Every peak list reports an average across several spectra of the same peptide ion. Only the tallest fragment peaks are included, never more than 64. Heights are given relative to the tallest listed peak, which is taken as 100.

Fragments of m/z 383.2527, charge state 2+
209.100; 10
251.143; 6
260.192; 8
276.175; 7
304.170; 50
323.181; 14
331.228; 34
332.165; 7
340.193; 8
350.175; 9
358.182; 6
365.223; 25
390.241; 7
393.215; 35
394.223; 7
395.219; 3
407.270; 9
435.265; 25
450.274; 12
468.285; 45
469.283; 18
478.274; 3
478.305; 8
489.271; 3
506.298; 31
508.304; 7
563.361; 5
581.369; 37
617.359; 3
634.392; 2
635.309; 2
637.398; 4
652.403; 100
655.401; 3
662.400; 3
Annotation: internal HA at 209.10, internal LH at 251.14, y2 at 260.19, y3 at 331.23, internal ALHA at 393.22, internal ALHA isotope at 394.22, a4 at 407.27, b4 at 435.27, y4-18 at 450.27, y4 at 468.29, y4 isotope at 469.28, a5 at 478.31, b5 at 506.30, y5 at 581.37, y6 at 652.40
Sequence: LALHALK (very high, 99%)
PTMs: none; Monoisotopic mass: 764.4909 Da; Intensity explained: 69%; Bonds covered: 5 of 6

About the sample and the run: Species: Zea mays. Fragmentation technique: CID.